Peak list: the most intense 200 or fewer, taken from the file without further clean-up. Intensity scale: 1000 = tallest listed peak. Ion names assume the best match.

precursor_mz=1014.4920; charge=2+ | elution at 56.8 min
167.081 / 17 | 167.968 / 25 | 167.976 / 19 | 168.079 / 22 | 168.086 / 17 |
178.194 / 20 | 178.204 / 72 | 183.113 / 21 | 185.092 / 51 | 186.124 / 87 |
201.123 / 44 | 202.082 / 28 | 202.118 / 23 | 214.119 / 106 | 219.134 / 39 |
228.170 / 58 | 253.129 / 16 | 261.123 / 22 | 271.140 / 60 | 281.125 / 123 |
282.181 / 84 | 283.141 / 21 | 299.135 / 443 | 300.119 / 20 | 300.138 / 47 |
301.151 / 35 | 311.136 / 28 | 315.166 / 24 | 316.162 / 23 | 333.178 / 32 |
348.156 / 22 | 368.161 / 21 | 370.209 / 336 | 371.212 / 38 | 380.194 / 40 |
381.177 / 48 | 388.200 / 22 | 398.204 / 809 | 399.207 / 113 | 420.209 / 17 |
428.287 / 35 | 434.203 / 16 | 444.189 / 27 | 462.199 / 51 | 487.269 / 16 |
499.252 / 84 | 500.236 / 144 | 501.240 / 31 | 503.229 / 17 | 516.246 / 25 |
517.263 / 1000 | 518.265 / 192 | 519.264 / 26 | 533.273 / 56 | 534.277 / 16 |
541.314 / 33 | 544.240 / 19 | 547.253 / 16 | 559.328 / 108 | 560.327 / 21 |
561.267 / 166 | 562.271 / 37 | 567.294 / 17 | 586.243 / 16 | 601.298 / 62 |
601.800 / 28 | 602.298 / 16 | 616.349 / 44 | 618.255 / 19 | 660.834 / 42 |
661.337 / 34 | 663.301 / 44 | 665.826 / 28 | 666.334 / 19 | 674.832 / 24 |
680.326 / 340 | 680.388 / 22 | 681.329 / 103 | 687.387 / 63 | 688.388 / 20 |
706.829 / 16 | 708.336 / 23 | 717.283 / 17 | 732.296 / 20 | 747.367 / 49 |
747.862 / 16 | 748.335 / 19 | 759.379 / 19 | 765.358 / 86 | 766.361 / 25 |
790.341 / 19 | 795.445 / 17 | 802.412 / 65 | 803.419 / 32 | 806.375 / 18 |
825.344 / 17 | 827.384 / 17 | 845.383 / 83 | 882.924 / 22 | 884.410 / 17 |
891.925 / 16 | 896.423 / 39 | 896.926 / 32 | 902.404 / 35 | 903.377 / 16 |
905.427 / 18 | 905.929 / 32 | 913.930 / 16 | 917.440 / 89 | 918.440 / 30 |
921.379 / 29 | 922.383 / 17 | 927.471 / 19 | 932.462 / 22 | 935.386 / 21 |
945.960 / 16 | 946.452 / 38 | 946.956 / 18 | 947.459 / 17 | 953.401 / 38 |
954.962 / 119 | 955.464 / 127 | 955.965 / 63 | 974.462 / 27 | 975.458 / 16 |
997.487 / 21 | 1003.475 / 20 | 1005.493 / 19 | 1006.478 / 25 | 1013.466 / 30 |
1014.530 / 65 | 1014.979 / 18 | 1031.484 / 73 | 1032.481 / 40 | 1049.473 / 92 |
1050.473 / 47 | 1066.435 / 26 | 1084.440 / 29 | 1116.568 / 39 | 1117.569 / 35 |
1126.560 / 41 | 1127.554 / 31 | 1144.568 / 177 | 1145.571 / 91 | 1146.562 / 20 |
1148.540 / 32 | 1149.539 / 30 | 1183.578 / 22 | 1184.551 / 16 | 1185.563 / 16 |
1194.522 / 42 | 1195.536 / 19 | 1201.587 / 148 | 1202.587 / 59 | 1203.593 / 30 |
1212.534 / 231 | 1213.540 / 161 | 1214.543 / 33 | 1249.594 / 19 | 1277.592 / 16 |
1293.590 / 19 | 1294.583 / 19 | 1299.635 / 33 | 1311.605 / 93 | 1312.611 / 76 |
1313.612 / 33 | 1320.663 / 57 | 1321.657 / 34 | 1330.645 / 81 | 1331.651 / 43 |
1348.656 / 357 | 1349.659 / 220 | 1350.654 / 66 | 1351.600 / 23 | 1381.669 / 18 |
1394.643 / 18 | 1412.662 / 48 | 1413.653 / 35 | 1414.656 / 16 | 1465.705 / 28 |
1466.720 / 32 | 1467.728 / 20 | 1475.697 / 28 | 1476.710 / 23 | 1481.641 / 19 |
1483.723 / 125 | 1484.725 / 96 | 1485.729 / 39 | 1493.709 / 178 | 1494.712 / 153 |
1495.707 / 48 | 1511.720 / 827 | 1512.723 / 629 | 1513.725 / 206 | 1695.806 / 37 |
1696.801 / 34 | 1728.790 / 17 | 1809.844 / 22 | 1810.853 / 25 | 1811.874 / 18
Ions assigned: y2+ 219.134, y3+ 333.178, y4+ 420.209, y5+ 517.263, y6+ 680.326, y8+ 884.410, y17+ 1728.790, b2+ 201.123, b4+ 428.287, b5+ 559.328, b6+ 616.349, b7+ 687.387, b8+ 802.412, b9+ 917.440, b10+ 974.462, b11+ 1031.484, b11++ 516.246, b12+ 1144.568, b13+ 1201.587, b13++ 601.298, b14+ 1348.656, b14++ 674.832, b15+ 1511.720, b17+ 1695.806, b18+ 1809.844, b18++ 905.427, b19++ 954.962, y3-H2O+ 315.166, y5-H2O+ 499.252, y5-NH3+ 500.236, y6-NH3+ 663.301, b2-H2O+ 183.113, b3-H2O+ 282.181, b5-H2O+ 541.314, b12-H2O+ 1126.560, b13-H2O+ 1183.578, b14-H2O+ 1330.645, b14-H2O++ 665.826, b15-H2O+ 1493.709, b18-H2O++ 896.423, b19-H2O++ 945.960, b19-NH3++ 946.452, a12+ 1116.568, a14+ 1320.663, a15+ 1483.723, precursor-H2O++ 1005.493, internal PS-H2O 167.081, internal PS 185.092, internal NV-CO 186.124, internal SN 202.082, internal NV 214.119, internal VK 228.170, internal YP 261.123, internal PSN-H2O 281.125, internal SNV-H2O 283.141, internal PSN 299.135, internal SNV 301.151, internal YPS 348.156, internal GFY 368.161, internal KMGA 388.200, internal PSNV 398.204, internal YPSN 462.199, internal PSN isotope 300.138, internal PSNV isotope 399.207, y5-NH3+ isotope 501.240, y5+ isotope 518.265, y5+ 2nd isotope 519.264, b5+ isotope 560.327, b13++ isotope 601.800, b13++ 2nd isotope 602.298, b14-H2O++ isotope 666.334, y6+ isotope 681.329, b7+ isotope 688.388, b8+ isotope 803.419, b18-H2O++ isotope 896.926, b18++ isotope 905.929, b9+ isotope 918.440, b19-NH3++ isotope 946.956, b19-NH3++ 2nd isotope 947.459, b19++ isotope 955.464, b19++ 2nd isotope 955.965, b10+ isotope 975.458, b11+ isotope 1032.481, a12+ isotope 1117.569, b12-H2O+ isotope 1127.554, b12+ isotope 1145.571, b13+ isotope 1202.587, b13+ 2nd isotope 1203.593, a14+ isotope 1321.657, b14-H2O+ isotope 1331.651, b14+ isotope 1349.659, b14+ 2nd isotope 1350.654, a15+ isotope 1484.725, a15+ 2nd isotope 1485.729, b15-H2O+ isotope 1494.712, b15-H2O+ 2nd isotope 1495.707, b15+ isotope 1512.723, b15+ 2nd isotope 1513.725, b17+ isotope 1696.801, b18+ isotope 1810.853
Proposed peptides:
* VTVKMGADDGGLGFYPSNVT, very strong, 99%
Precursor mass error: +1.2 ppm; Precursor neutral mass: 2026.969 Da; Order taken from the database: V1-T2

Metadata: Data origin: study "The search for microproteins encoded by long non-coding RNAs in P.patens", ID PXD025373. Sample from Physcomitrium patens. Conditions of this sample: material: gametophore; extract: endogenous peptides. The peptides were analyzed without enzymatic digestion. The peptide ions were fragmented by HCD; the mass spectrometer was Q Exactive HF.